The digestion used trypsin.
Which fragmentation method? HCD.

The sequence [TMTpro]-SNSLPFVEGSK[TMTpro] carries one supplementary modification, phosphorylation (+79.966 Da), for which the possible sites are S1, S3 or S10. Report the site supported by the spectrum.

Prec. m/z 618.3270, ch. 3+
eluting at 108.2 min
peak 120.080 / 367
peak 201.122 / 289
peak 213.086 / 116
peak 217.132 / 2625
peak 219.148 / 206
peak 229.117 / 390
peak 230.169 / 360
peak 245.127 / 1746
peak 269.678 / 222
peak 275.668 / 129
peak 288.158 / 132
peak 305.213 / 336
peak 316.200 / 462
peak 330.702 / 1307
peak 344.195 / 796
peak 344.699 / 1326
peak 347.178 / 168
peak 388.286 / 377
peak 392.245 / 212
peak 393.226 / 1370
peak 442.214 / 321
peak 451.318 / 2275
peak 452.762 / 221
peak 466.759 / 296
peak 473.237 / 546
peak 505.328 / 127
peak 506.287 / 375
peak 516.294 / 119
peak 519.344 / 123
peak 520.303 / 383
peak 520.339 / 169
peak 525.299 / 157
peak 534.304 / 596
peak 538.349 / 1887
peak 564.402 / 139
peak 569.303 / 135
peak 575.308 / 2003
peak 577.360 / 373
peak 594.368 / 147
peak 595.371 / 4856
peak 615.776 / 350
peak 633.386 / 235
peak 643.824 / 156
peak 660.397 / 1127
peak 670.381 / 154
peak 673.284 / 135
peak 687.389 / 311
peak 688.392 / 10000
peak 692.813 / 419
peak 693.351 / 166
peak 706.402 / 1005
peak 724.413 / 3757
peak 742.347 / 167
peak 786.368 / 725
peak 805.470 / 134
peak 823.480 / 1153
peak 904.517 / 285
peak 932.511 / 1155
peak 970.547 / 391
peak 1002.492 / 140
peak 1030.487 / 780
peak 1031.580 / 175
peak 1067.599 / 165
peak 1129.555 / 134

The modification lies on S3, hence [TMTpro]-SNS[Phospho]LPFVEGSK[TMTpro]. S3, not S1, is consistent with b1 at 392.245 and b2 at 506.287. Modification at S3 explains y2 at 538.349, y3 at 595.371 and y4 at 724.413; modification at S10 does not.

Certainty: confident, 99%
Identified fragments: 120.080 [imm(F)]; 201.122 [internal VE-CO]; 217.132 [internal PF-CO]; 229.117 [internal VE]; 245.127 [internal PF]; 269.678 [y2++]; 305.213 [whole tag]; 344.195 [internal PFV]; 392.245 [b1]; 451.318 [y1]; 473.237 [internal PFVE]; 506.287 [b2]; 520.339 [y2-H2O]; 525.299 [y7-H2O++]; 534.304 [y7++]; 538.349 [y2]; 575.308 [b3-H3PO4]; 577.360 [y3-H2O]; 595.371 [y3]; 673.284 [b3]; 688.392 [b4-H3PO4]; 706.402 [y4-H2O]; 724.413 [y4]; 786.368 [b4]; 805.470 [y5-H2O]; 823.480 [y5]; 932.511 [b6-H3PO4]; 970.547 [y6]; 1002.492 [a6]; 1030.487 [b6]; 1031.580 [b7-H3PO4]; 1067.599 [y7]; 1129.555 [b7]